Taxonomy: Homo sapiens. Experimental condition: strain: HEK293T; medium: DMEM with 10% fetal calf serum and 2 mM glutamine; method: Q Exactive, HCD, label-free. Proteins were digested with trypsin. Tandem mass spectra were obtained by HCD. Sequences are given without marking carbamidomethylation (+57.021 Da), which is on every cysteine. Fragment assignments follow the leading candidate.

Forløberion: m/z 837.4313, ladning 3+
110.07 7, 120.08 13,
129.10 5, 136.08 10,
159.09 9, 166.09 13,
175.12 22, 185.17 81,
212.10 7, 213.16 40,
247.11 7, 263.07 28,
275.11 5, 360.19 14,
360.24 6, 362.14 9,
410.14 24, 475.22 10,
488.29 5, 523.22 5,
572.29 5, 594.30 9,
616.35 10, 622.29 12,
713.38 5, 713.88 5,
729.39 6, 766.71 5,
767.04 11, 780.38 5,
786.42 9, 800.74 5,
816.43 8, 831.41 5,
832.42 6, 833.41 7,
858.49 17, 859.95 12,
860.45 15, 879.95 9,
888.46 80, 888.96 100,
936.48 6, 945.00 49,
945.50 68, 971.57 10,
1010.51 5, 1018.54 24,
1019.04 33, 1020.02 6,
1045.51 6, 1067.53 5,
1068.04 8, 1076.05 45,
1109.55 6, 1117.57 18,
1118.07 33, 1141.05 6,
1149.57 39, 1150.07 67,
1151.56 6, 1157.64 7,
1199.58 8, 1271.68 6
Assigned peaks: 175.12 is y1+ | 360.24 is y3+ | 488.29 is y4+ | 616.35 is y5+ | 858.49 is y7+ | 971.57 is y8+ | 729.39 is y11++ | 786.42 is y12++ | 859.95 is y13++ | 888.46 is y14++ | 945.00 is y15++ | 1018.54 is y16++ | 1076.05 is y17++ | 1149.57 is y18++ | 766.71 is y18+++ | 213.16 is b2+ | 360.19 is b3+ | 475.22 is b4+ | 622.29 is b5+ | 879.95 is y14-NH3++ | 936.48 is y15-NH3++ | 1117.57 is y18-CH4SO++ | 1141.05 is y18-NH3++ | 185.17 is a2+ | 594.30 is a5+ | 247.11 is internal VM[+15.9949] | 263.07 is internal M[+15.9949]D | 362.14 is internal VM[+15.9949]D | 410.14 is internal M[+15.9949]DF | 523.22 is internal M[+15.9949]DFL | 120.08 is imm(F) | 159.09 is imm(W) | 767.04 is y18+++ M+1 | 860.45 is y13++ M+1 | 888.96 is y14++ M+1 | 945.50 is y15++ M+1 | 1019.04 is y16++ M+1 | 1118.07 is y18-CH4SO++ M+1 | 1150.07 is y18++ M+1
Likeliest peptide: IVM[+15.9949]DFLGFNWNWINKQQGKR
Match confidence: 0.99
Modifications: oxidation on M3; Formula: C116H172N32O29S; Monoisotopic mass: 2509.2689 Da; Precursor mass error: +1.3 ppm; Intensity explained: 86%; Cleavages seen: 14 of 19; Protein: Hypoxia-inducible factor 1-alpha inhibitor (HIF1AN, Q9NWT6); Organism: Homo sapiens; Precursor neutral mass: 2509.272 Da; Stretches of unproven order: I1-V2, W10-W12, N14-K15, G18-K19